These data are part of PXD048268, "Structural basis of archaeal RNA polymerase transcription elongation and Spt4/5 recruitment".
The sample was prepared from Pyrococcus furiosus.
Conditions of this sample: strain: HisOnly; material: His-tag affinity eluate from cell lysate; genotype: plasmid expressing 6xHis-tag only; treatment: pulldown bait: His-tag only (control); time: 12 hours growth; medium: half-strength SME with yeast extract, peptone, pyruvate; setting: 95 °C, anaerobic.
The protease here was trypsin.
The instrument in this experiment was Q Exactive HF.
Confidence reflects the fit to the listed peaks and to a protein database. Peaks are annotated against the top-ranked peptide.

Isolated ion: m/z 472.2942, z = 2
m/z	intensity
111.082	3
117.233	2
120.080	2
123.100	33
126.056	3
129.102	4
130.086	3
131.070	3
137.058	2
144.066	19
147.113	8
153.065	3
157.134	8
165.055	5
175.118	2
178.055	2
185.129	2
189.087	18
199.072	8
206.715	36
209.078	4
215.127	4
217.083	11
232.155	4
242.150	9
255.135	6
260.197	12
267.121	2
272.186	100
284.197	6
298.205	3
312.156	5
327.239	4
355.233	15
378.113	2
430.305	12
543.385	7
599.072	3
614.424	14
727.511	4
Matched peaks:
129.102: y(1)-H2O
130.086: y(1)-NH3
147.113: y(1)
189.087: a(2)
199.072: b(2)-H2O
217.083: b(2)
242.150: internal AIG
260.197: y(2)
284.197: internal IGL
312.156: b(3)-H2O
355.233: internal LAIG
430.305: y(4)
543.385: y(5)
614.424: y(6)
727.511: y(7)
Putative peptide: DTLAIGLLK (confident, 99%)
Error: -1.2 ppm
Intensity explained: 34%
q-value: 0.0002
Protein's organism: Pyrococcus furiosus
Measured neutral mass: 942.574 Da